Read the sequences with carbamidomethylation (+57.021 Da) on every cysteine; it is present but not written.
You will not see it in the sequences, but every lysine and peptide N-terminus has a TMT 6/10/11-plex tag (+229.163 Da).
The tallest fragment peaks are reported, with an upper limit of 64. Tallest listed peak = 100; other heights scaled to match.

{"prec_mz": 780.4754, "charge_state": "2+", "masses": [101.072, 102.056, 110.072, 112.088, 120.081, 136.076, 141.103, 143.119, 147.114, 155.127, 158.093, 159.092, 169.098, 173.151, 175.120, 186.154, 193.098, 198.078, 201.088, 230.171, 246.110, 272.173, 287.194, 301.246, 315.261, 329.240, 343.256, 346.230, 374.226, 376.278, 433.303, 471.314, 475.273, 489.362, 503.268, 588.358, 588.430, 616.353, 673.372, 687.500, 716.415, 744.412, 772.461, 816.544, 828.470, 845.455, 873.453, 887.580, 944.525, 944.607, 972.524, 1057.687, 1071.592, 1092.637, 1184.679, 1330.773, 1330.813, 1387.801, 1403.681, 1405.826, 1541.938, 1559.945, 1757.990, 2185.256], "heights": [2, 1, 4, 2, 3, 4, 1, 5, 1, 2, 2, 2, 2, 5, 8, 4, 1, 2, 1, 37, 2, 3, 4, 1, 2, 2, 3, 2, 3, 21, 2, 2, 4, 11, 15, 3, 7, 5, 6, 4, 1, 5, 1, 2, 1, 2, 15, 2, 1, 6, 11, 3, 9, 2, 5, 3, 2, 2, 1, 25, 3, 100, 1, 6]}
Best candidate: GSEIGAEVVLK
Confidence in the match: 99%
Runners-up: -
Elemental formula: C64[13C]8H124N14[15N]2O21 | Precursor error: +1.7 ppm | Intensity explained: 71% | Cleavages seen: 10 of 10 | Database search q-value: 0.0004 | From protein: Uridylate kinase (pyrH, Q0KA18) | Position in protein: 148-158 | Protein's organism: Cupriavidus necator | Neutral mass: 1558.936 Da | Order taken from the database: none
Ions assigned: 376.278 [y1], 489.362 [y2], 588.430 [y3], 687.500 [y4], 816.544 [y5], 887.580 [y6], 944.607 [y7], 1057.687 [y8], 287.194 [b1], 374.226 [b2], 503.268 [b3], 616.353 [b4], 673.372 [b5], 744.412 [b6], 873.453 [b7], 972.524 [b8], 1071.592 [b9], 1184.679 [b10], 346.230 [a2], 475.273 [a3], 588.358 [a4], 716.415 [a6], 845.455 [a7], 944.525 [a8], 1559.945 [p], 102.056 [imm. E], 230.171 [intact tag]

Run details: Sample from Cupriavidus necator H16. Experimental condition: strain: H16; material: cells. Peptides were produced with trypsin as the protease. Data were collected on Q Exactive. Note that fragments of known charge are reported as if singly charged.